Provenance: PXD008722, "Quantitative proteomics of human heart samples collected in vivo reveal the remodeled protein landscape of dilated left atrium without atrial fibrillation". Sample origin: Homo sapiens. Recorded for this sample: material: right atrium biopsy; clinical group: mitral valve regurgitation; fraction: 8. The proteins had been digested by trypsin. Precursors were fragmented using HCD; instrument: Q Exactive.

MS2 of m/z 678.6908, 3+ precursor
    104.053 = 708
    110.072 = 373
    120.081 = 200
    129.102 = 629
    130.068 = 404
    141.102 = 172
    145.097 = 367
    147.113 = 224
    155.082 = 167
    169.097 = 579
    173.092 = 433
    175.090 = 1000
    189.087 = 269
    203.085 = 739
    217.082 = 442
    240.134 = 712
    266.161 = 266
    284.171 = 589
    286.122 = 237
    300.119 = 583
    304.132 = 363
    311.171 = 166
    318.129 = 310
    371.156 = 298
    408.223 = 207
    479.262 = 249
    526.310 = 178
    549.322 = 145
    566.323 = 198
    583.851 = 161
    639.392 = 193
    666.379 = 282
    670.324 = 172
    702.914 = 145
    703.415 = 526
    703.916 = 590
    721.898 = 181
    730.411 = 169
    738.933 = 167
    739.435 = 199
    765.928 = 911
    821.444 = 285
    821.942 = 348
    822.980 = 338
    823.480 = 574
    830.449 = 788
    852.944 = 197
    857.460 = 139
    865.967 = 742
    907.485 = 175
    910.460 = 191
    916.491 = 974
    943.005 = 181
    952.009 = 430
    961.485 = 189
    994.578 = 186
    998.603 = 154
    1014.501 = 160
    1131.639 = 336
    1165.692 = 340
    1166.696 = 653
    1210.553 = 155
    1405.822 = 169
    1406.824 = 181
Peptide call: MATAEAQSLHQQVLNKHK - almost certain, 99%
Molecular formula: C86H144N28O27S | Monoisotopic mass: 2033.0476 Da | Mass error: +1.4 ppm | Share of listed intensity explained: 56% | Cleavages seen: 13 of 17 | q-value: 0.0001 | Source protein: Xin actin-binding repeat-containing protein 1 (XIRP1, Q702N8) | Location: 1060-1077 | Organism: Homo sapiens | Observed mass: 2033.051 Da | Order not shown by the fragments: S8-L9, Q11-V13, N15-K16
Fragment ions: 147.11 is y1, 284.17 is y2, 526.31 is y4, 639.39 is y5, 994.58 is y8, 1131.64 is y9, 566.32 is y9++, 666.38 is y11++, 730.41 is y12++, 765.93 is y13++, 830.45 is y14++, 865.97 is y15++, 916.49 is y16++, 952.01 is y17++, 203.09 is b2, 304.13 is b3, 129.10 is y1-H2O, 266.16 is y2-H2O, 721.90 is y12-NH3++, 821.44 is y14-H2O++, 821.94 is y14-NH3++, 857.46 is y15-NH3++, 907.49 is y16-H2O++, 943.01 is y17-H2O++, 286.12 is b3-H2O, 175.09 is a2, 145.10 is internal AT-CO, 155.08 is internal AT-H2O, 173.09 is internal AT, 104.05 is imm. M, 110.07 is imm. H